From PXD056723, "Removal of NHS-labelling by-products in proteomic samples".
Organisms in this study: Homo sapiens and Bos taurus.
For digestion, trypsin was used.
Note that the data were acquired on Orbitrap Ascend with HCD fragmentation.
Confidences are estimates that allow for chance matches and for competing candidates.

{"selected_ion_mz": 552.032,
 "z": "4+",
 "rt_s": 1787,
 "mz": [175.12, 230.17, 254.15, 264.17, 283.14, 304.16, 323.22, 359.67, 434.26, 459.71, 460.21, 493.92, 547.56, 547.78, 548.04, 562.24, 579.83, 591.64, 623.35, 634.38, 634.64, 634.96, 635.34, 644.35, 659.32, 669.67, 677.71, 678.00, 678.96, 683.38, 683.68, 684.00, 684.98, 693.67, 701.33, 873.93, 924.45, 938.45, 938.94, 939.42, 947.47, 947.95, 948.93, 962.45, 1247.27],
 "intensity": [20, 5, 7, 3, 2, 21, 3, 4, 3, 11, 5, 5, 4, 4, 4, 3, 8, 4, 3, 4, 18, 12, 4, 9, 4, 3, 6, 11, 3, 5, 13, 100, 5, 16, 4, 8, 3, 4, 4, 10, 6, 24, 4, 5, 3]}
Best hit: (tmtpro)-EYEK(tmtpro)EAEREEER (prob. 99%)
Modified residues: a TMTpro tag on the N-terminus and a TMTpro tag on K4
Theoretical neutral mass: 2204.1206 Da
Intensity explained: 21%
Bonds covered: 8 of 11
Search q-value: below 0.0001
Measured neutral mass: 2204.099 Da
Ion assignments: 175.12 (y1); 304.16 (y2); 562.24 (y4); 359.67 (y5 2+); 459.71 (y7 2+); 434.26 (b1); 579.83 (b4 2+); 644.35 (b5 2+); 591.64 (b9 3+); 635.34 (b5-H2O 2+)